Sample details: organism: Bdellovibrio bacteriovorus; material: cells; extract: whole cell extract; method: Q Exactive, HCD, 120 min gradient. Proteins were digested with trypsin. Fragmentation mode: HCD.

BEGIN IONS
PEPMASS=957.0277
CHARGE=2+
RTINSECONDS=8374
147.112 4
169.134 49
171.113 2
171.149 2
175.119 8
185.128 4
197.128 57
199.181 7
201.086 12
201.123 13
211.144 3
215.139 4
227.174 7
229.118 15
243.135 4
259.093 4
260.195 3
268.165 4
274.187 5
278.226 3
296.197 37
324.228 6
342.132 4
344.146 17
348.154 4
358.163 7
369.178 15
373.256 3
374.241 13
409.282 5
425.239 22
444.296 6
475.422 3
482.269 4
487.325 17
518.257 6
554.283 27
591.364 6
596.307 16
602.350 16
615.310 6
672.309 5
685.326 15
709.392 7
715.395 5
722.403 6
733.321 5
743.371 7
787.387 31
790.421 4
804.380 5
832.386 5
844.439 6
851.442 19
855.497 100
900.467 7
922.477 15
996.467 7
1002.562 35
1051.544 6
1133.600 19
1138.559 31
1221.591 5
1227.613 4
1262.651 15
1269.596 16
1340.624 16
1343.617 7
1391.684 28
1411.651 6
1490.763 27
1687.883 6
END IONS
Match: LLPVVEEMFPGVDLNIK 99%
Mods: none
Molecular formula: C89H145N19O25S
Error: +1.5 ppm
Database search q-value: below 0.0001
Organism: Bdellovibrio bacteriovorus
Measured neutral mass: 1912.041 Da
Residues the ladder does not order: P10-V12
Peak labels: 147.112 y1; 199.181 a2; 227.174 b2; 260.195 y2; 296.197 internal PVV; 324.228 b3; 358.163 internal VEE; 369.178 internal PGVD; 374.241 y3; 409.282 internal LPVV; 425.239 internal PVVE; 487.325 y4; 554.283 internal PVVEE; 596.307 internal PGVDLN; 602.350 y5; 685.326 internal PVVEEM; 855.497 y8; 900.467 y16++; 1002.562 y9; 1133.600 y10; 1262.651 y11; 1391.684 y12; 1490.763 y13